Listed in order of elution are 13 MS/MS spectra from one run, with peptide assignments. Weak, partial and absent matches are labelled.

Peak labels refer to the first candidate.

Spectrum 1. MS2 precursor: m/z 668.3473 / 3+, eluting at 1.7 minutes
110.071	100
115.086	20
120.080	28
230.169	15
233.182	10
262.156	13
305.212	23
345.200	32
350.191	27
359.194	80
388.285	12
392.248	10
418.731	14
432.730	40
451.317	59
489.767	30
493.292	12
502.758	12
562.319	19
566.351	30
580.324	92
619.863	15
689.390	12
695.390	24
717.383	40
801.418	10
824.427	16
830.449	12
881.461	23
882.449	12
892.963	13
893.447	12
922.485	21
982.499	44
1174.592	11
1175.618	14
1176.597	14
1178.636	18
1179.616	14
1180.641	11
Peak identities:
451.317,y1
566.351,y2
695.390,y3
824.427,y4
881.461,y5
982.499,y6
392.248,b1
493.292,b2
580.324,b3
717.383,b4
359.194,b4^2
432.730,b5^2
1178.636,b8
562.319,b3-18
350.191,b4-18^2
689.390,a4
110.071,Imm-H
120.080,Imm-F
305.212,cleaved tag
Candidate: (+304.21)-STSHFRTGEEDK(+304.21) with an M+1 precursor (prob. 90%)
Organism: Homo sapiens

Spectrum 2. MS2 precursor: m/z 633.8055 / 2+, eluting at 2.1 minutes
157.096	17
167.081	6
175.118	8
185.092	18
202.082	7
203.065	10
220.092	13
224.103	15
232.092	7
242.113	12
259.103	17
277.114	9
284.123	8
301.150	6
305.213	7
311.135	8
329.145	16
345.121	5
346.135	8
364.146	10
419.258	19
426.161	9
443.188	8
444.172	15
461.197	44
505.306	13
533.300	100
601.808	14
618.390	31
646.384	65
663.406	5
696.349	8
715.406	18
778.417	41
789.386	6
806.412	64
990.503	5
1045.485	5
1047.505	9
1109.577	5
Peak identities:
220.092,y2
277.114,y3
364.146,y4
461.197,y5
419.258,b1
533.300,b2
646.384,b3
806.412,b4
990.503,b6
202.082,y2-18
203.065,y2-17
259.103,y3-18
346.135,y4-18
443.188,y5-18
444.172,y5-17
789.386,b4-17
505.306,a2
618.390,a3
778.417,a4
157.096,int(PS-28)
167.081,int(PS-18)
185.092,int(PS)
224.103,int(PSG-18)
232.092,int(SGS)
242.113,int(PSG)
329.145,int(PSGS)
345.121,int(C(+57.02)PS)
305.213,cleaved tag
Candidate: (+304.21)-NNLC(+57.02)PSGSN (prob. 99%)
Organism: Homo sapiens | Peptide ends: one end was not made by the enzyme

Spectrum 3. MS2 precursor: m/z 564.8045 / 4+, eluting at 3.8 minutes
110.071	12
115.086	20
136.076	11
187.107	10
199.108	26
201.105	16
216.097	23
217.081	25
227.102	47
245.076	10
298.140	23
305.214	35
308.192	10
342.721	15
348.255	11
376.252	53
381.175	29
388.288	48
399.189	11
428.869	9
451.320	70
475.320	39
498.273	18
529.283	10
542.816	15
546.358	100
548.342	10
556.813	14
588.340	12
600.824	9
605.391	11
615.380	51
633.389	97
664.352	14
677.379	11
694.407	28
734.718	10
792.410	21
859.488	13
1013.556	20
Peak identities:
451.320,y1
694.407,y3
376.252,b1
475.320,b2
546.358,b3
633.389,b4
859.488,b6
548.342,y2-17
677.379,y3-17
792.410,y4-17
615.380,b4-18
1013.556,b8-18
348.255,a1
605.391,a4
187.107,int(VS)
199.108,int(PE-28)
216.097,int(SQ)
217.081,int(TD)
227.102,int(PE)
245.076,int(DE)
298.140,int(PEA)
399.189,int(PEAT)
305.214,cleaved tag
Candidate: (+304.21)-AVASPEATVSQTDENK(+304.21) with an M+1 precursor (prob. 90%)

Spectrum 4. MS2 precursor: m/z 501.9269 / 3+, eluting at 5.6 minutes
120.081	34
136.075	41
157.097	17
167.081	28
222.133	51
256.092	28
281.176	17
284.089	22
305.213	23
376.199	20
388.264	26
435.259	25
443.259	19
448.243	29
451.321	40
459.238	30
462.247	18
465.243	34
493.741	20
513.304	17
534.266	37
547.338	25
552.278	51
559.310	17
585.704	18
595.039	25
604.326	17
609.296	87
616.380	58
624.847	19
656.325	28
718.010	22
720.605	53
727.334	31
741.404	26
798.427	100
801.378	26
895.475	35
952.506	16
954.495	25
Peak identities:
462.247,y4
741.404,y7
798.427,y8
895.475,y9
448.243,y9^2
952.506,y10
465.243,b1
552.278,b2
609.296,b3
534.266,b2-18
305.213,cleaved tag
Candidate: (+304.21)-C(+57.02)SGPGLS(-18.01)PGMVR (prob. 85%)
Organism: Homo sapiens

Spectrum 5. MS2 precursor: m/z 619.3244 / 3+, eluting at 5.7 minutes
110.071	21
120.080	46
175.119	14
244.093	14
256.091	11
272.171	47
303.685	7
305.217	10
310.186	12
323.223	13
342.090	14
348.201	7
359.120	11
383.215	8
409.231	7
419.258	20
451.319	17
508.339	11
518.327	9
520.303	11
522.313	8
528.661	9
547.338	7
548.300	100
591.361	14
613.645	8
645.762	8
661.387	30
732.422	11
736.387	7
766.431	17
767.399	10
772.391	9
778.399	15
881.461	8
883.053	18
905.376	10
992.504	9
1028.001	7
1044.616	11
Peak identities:
175.119,y1
272.171,y2
409.231,y3
522.313,y4
310.186,y5^2
766.431,y6
881.461,y7
419.258,b1
548.300,b2
661.387,b3
732.422,b4
992.504,y8-17
520.303,a2
613.645,precursor-17^3
244.093,int(DQ)
348.201,int(PLH)
359.120,int(DQD)
110.071,Imm-H
120.080,Imm-F
305.217,cleaved tag
Candidate: (+304.21)-NELADQDFPLHPR (prob. 99%)
Organism: Homo sapiens | Peptide ends: one end was not made by the enzyme

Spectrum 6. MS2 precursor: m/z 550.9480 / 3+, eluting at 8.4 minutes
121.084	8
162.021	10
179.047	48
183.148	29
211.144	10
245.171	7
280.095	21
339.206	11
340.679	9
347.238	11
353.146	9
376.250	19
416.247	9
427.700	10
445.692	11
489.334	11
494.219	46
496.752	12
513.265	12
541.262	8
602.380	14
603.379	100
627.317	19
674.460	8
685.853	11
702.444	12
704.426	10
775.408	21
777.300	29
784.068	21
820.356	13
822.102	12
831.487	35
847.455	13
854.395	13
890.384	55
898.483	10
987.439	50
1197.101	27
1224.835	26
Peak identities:
179.047,y1
280.095,y2
376.250,b1
489.334,b2
603.379,b3
702.444,b4
831.487,b5
541.262,int(PDGTGL)
Candidate: (+304.21)-ALNVEPDGTGLTC(+57.02) (prob. 99%)
Organism: Homo sapiens | Peptide ends: one end was not made by the enzyme

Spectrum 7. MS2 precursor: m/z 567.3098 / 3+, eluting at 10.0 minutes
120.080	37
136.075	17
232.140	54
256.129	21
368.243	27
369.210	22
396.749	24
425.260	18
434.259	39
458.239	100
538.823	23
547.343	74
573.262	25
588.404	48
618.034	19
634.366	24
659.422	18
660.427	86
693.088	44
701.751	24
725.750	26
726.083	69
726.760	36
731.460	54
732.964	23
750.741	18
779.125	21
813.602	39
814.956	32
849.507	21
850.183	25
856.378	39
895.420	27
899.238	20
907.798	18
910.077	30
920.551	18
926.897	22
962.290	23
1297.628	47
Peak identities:
232.140,y2
458.239,y4
573.262,y5
856.378,y8
434.259,b1
547.343,b2
660.427,b3
731.460,b4
Candidate: (+304.21)-ELLALDS(-18.01)VDPEGR (prob. 45%); alternatively (+304.21)-ELLALD(-18.01)SVDPEGR (prob. 40%)
Organism: Homo sapiens

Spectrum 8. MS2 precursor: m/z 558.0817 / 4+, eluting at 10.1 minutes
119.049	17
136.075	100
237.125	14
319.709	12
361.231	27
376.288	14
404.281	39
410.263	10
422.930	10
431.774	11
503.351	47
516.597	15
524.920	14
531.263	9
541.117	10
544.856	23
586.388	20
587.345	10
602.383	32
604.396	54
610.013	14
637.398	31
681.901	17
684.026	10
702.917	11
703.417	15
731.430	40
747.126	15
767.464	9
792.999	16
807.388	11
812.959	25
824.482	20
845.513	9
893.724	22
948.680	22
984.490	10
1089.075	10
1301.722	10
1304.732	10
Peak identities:
431.774,y5^2
544.856,y7^2
637.398,y9^2
702.917,y10^2
731.430,y11^2
812.959,y12^2
404.281,b1
503.351,b2
604.396,b3
767.464,b4
824.482,b5
845.513,y5-17
586.388,b3-18
376.288,a1
136.075,Imm-Y
703.417,y10^2 M+1
Candidate: (+304.21)-VVTYGMANLLTGPK(+304.21)R with an M+1 precursor (prob. 99%)
Organism: Homo sapiens

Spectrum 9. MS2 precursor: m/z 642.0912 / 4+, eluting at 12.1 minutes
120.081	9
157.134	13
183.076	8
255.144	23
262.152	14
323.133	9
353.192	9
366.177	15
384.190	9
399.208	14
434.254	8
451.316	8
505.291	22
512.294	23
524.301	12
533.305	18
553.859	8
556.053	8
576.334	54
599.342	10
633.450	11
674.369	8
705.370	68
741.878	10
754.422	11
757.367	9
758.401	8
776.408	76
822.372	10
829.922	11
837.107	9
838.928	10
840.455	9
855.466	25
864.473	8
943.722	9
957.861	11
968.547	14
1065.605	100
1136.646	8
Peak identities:
262.152,y2
399.208,y3
512.294,y4
754.422,y6
855.466,y7
968.547,y8
1065.605,y9
533.305,y9^2
1136.646,y10
674.369,y13^2
838.928,y16^2
434.254,b1
505.291,b2
576.334,b3
705.370,b4
776.408,b5
524.301,y9-18^2
829.922,y16-18^2
758.401,b5-18
Candidate: (+304.21)-EAAEAIEAEGAT(-18.01)APLTELLHSR (prob. 80%)

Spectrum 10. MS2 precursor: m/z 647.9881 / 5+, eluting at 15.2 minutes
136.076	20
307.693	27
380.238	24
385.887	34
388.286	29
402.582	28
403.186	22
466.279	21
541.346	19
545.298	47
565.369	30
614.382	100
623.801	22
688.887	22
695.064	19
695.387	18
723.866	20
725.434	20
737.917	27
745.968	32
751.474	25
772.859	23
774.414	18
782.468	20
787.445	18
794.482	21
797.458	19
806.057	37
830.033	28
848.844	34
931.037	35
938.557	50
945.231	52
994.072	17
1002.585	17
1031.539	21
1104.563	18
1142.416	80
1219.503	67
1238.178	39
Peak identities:
614.382,y2
307.693,y2^2
565.369,b2
745.968,b7^2
830.033,b9^2
1002.585,b12^2
994.072,b12-17^2
136.076,Imm-Y
Candidate: (+304.21)-LFPPWIK(+304.21)PADTEPPPLLVYK(+304.21) with an M+2 precursor (prob. 30%)

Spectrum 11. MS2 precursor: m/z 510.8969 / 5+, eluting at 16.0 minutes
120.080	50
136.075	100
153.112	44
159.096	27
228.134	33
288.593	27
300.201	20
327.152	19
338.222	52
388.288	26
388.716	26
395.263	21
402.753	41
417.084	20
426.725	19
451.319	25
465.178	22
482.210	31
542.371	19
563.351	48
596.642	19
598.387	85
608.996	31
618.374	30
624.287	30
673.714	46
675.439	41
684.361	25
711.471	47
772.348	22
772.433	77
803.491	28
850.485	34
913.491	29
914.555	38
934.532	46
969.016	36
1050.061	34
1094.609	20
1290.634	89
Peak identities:
451.319,y1
598.387,y2
711.471,y3
675.439,b4
803.491,b5
934.532,b6
395.263,int(PVVV)
120.080,Imm-F
136.075,Imm-Y
Candidate: (+304.21)-SLGLQMPVVVQSMYIFK(+304.21) with an M+2 precursor (prob. 90%)
Organism: Homo sapiens

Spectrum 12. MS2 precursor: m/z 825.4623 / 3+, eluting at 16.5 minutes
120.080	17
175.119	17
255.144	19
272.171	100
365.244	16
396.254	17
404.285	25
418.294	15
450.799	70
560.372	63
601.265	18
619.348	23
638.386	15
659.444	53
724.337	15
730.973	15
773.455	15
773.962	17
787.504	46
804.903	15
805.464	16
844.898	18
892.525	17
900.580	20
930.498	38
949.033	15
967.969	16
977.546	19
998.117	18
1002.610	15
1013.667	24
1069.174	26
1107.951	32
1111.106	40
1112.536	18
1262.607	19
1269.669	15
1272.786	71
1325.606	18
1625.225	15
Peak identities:
175.119,y1
272.171,y2
404.285,b1
560.372,b3
659.444,b4
787.504,b5
900.580,b6
1013.667,b7
255.144,y2-17
Candidate: (+304.21)-VGVVQLLLSSNMC(+57.02)AALLEPR (prob. 90%)
Organism: Homo sapiens

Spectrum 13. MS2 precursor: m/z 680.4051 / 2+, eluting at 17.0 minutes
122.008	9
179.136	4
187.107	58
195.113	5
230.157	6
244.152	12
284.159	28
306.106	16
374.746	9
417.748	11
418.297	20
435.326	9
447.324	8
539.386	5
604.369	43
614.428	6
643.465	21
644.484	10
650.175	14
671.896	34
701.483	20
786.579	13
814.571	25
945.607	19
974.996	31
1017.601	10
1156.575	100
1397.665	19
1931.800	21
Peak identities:
187.107,y2
284.159,y3
418.297,b1
701.483,b4
814.571,b5
945.607,b6
786.579,a5
671.896,precursor-17^2
Candidate: (+304.21)-LILGLMMPPA (prob. 99%)
Organism: Homo sapiens | Peptide ends: one end was not made by the enzyme

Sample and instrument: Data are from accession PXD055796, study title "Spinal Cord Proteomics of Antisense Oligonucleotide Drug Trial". The sample under study is from Homo sapiens. The sample: run type: fraction series; material: spinal cord tissue; extract: high-pH reversed-phase peptide fraction; fraction: 56. The protease here was trypsin. Precursors were fragmented using HCD; instrument: Orbitrap Astral.